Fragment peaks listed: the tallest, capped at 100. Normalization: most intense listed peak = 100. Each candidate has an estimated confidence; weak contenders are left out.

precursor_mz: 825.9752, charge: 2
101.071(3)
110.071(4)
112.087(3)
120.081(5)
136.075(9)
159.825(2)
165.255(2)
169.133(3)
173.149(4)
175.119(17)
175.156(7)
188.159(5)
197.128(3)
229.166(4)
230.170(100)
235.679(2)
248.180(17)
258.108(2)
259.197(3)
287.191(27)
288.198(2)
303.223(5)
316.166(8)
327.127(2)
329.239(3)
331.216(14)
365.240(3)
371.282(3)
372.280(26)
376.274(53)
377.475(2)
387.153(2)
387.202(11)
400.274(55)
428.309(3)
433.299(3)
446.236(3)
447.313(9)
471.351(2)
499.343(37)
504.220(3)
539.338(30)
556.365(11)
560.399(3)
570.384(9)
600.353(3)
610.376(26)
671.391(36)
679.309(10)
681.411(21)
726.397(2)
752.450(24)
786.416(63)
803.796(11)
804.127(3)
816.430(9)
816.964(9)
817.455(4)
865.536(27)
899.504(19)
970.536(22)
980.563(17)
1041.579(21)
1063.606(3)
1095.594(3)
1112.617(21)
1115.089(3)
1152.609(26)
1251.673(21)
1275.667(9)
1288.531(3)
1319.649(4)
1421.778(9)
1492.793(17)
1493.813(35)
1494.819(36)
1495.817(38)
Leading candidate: [+229.1629]-GIVGDDIAAAYK[+229.1629]
Confidence: 0.99
Modified residues: a TMT 6/10/11-plex tag on the N-terminus and a TMT 6/10/11-plex tag on K12
Calculated mass: 1649.9394 Da
Precursor mass error: -2.2 ppm
Explained intensity: 67%
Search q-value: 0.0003
Protein match: Polyribonucleotide nucleotidyltransferase (pnp, A0A3T1CKV3)
Residues whose order the peaks leave open: none
Peak assignments:
136.075 immonium Y
230.170 cleaved tag
259.197 a1
287.191 b1
372.280 a2
376.274 y1
387.153 int(VGDD)
400.274 b2
471.351 a3
499.343 b3
539.338 y2
556.365 b4
610.376 y3
671.391 b5
681.411 y4
752.450 y5
786.416 b6
816.964 prec-H2O^2
817.455 prec-NH3^2
865.536 y6
899.504 b7
970.536 b8
980.563 y7
1041.579 b9
1095.594 y8
1112.617 b10
1152.609 y9
1251.673 y10
1275.667 b11

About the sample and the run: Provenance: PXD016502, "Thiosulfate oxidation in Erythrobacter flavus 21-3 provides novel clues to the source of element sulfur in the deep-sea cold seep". The sample was obtained from Qipengyuania flava. The study asks how the cold-seep bacterium Erythrobacter flavus 21-3, which lacks the Sox complex, oxidises thiosulfate and makes zero-valent sulfur. TMT proteomics compared cells grown in 2216E medium with or without 40 mM thiosulfate, harvested at 18 h and 36 h, in three biological replicates. Candidate genes were then tested with knockout mutants. Sample details: strain: 21-3; genome: CP032228; material: cells; genotype: wild type; medium: 2216E marine broth in artificial seawater. Proteins were cut into peptides with trypsin. Peptides were fragmented with HCD and the spectra were recorded on Q Exactive Plus.